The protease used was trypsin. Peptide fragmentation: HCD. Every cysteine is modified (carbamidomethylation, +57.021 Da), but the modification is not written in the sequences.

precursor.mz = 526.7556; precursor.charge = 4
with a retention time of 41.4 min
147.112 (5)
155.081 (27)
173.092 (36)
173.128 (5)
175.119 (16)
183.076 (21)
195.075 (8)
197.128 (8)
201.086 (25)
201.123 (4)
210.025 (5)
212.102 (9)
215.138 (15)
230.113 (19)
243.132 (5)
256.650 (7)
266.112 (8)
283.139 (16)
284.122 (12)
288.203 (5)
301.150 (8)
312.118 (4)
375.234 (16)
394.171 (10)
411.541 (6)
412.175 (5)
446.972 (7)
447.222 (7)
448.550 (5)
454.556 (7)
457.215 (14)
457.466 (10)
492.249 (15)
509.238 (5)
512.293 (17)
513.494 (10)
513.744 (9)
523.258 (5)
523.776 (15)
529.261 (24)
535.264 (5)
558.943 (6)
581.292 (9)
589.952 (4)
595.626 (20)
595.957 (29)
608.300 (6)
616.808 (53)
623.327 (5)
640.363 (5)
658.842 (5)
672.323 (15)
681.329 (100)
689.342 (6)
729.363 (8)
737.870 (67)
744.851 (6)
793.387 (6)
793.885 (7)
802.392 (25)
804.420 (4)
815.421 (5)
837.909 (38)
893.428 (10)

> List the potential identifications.
EATQAEIEADRSYQHSLR (confidence 99%)

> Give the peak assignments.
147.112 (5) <unknown>
155.081 (27) <unknown>
173.092 (36) <a2>
173.128 (5) <internal SL-CO>
175.119 (16) <y1>
183.076 (21) <b2-H2O>
195.075 (8) <unknown>
197.128 (8) <unknown>
201.086 (25) <b2>
201.123 (4) <internal SL>
210.025 (5) <unknown>
212.102 (9) <internal TQ-H2O>
215.138 (15) <internal EI-CO>
230.113 (19) <internal TQ>
243.132 (5) <internal EI>
256.650 (7) <y4^2>
266.112 (8) <unknown>
283.139 (16) <internal ATQ-H2O>
284.122 (12) <b3-H2O>
288.203 (5) <y2>
301.150 (8) <internal ATQ>
312.118 (4) <unknown>
375.234 (16) <y3>
394.171 (10) <unknown>
411.541 (6) <y10^3>
412.175 (5) <unknown>
446.972 (7) <unknown>
447.222 (7) <unknown>
448.550 (5) <unknown>
454.556 (7) <y11^3>
457.215 (14) <unknown>
457.466 (10) <unknown>
492.249 (15) <y12^3>
509.238 (5) <unknown>
512.293 (17) <y4>
513.494 (10) <unknown>
513.744 (9) <unknown>
523.258 (5) <unknown>
523.776 (15) <y8^2>
529.261 (24) <unknown>
535.264 (5) <y13^3>
558.943 (6) <y14^3>
581.292 (9) <y9^2>
589.952 (4) <unknown>
595.626 (20) <unknown>
595.957 (29) <unknown>
608.300 (6) <y10-NH3^2>
616.808 (53) <y10^2>
623.327 (5) <y5-NH3>
640.363 (5) <unknown>
658.842 (5) <unknown>
672.323 (15) <y11-H2O^2>
681.329 (100) <y11^2>
689.342 (6) <unknown>
729.363 (8) <y12-NH3^2>
737.870 (67) <y12^2>
744.851 (6) <unknown>
793.387 (6) <y13-H2O^2>
793.885 (7) <y13-NH3^2>
802.392 (25) <y13^2>
804.420 (4) <unknown>
815.421 (5) <unknown>
837.909 (38) <y14^2>
893.428 (10) <y15-NH3^2>